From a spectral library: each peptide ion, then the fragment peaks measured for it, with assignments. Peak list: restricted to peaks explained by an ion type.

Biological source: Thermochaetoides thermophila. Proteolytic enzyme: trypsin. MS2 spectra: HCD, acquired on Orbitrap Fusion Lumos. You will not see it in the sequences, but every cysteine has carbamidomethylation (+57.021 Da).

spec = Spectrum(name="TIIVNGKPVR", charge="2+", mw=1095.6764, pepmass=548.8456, MZ=np.array([187.144,215.139,328.223,335.703,371.240,385.240,441.779,498.324,556.355,670.400,752.441,769.468,882.550]), intensity=np.array([1000,891,359,189,164,178,690,102,299,631,107,858,920]), ann=["a2","b2","b3","y6^2+","y3","y7^2+","y8^2+","y9^2+","y5","y6","y7-17","y7","y8"])
Probability: 99%

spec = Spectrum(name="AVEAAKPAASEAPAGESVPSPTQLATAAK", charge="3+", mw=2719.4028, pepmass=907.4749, MZ=np.array([185.092,226.118,240.134,300.155,309.156,327.166,355.161,371.193,390.235,414.235,440.249,442.193,442.229,450.761,456.209,461.272,504.261,511.250,511.288,513.266,527.246,542.803,548.785,570.325,574.356,624.335,702.414,738.413,809.451,896.483,900.515,987.545,1025.526,1066.587,1068.570,1078.545,1084.599,1096.562,1183.666,1264.651,1270.698,1456.761,1519.736,1636.815]), intensity=np.array([35,79,30,42,29,80,165,59,28,24,20,50,81,80,21,39,24,20,19,40,60,91,38,24,40,39,20,19,38,26,151,61,87,45,25,43,1000,421,39,34,43,18,30,37]), ann=["int. PS","int. PAG","int. PAA","b3","int. PTQ-18","int. PTQ","int. PAGE","b4","y4","a5","int. PTQL","int. PAGES","b5","y9^2+","int. PAASE","y5","b11-18^2+","int. PSPTQ","int. PTQLA","b11^2+","int. PAASEA","y11^2+","b12^2+","b6","y6","int. PSPTQL","y7","b8","b9","b10","y9","y10","b11","y11-18","a12","b12-18","y11","b12","y12","b14","y13","y15","b17-18","b18"])
Probability: 99%

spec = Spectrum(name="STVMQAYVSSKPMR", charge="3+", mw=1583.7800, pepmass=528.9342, MZ=np.array([183.113,189.087,200.103,201.123,203.121,207.113,231.116,235.108,260.106,270.145,288.155,331.143,334.176,353.189,359.175,363.167,402.724,403.212,430.212,433.218,484.255,494.206,519.773,522.930,531.307,574.797,575.292,583.803,618.339,631.805,640.812,649.323,698.857,705.371,804.439,967.501,1038.539,1149.573,1166.597]), intensity=np.array([34,475,86,71,280,58,101,79,375,546,166,257,53,117,134,85,124,410,69,52,174,90,439,67,118,386,620,507,257,147,34,998,482,1000,696,630,814,71,190]), ann=["int. TV-18","b2","int. QA","int. TV","int. VM-28","int. AY-28","int. VM","int. AY","int. MQ","b3-18","b3","int. MQA","int. AYV","y6^2+","int. VMQ","int. QAY","y7^2+","y3","int. VMQA","y11^3+","y8^2+","int. MQAY","y9^2+","precursor-18^3+","y4","y10-18^2+","y10-17^2+","y10^2+","y5","b12-17^2+","y11-17^2+","y11^2+","y12^2+","y6","y7","y8","y9","y10-17","y10"])
Probability: 99%